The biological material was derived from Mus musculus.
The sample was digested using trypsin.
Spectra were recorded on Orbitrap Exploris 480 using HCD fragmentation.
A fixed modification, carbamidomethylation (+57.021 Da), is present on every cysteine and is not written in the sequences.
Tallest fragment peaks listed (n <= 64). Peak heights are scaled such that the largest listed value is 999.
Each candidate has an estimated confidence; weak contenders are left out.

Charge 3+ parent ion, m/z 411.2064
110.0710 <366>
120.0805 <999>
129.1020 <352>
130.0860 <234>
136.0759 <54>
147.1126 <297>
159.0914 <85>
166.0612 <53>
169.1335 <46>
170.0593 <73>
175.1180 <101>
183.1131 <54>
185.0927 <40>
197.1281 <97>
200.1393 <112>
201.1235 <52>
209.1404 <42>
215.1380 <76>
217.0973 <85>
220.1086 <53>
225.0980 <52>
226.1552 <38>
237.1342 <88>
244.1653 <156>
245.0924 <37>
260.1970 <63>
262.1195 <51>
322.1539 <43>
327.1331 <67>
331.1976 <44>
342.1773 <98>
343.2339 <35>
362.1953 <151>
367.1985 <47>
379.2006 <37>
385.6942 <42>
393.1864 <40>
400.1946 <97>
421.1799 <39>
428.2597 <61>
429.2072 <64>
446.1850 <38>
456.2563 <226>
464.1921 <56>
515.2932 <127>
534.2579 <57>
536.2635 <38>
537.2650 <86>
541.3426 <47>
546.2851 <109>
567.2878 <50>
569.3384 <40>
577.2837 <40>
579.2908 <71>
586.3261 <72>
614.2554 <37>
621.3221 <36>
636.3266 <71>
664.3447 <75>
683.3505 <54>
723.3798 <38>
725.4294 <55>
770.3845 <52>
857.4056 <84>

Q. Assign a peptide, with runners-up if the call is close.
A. FNLSSHSQSPK [99%]

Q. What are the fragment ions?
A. imm H 110.0710, imm F 120.0805, y1-H2O 129.1020, y1-NH3 130.0860, y1 147.1126, internal-LS-H2O 183.1131, internal-SP 185.0927, internal-LS 201.1235, internal-SH 225.0980, y2-H2O 226.1552, y2 244.1653, b2-NH3 245.0924, b2 262.1195, y3 331.1976, y6++ 342.1773, y7++ 385.6942, y8++ 429.2072, b10-H2O++ 534.2579, y5 546.2851, y6 683.3505, y7 770.3845, y8 857.4056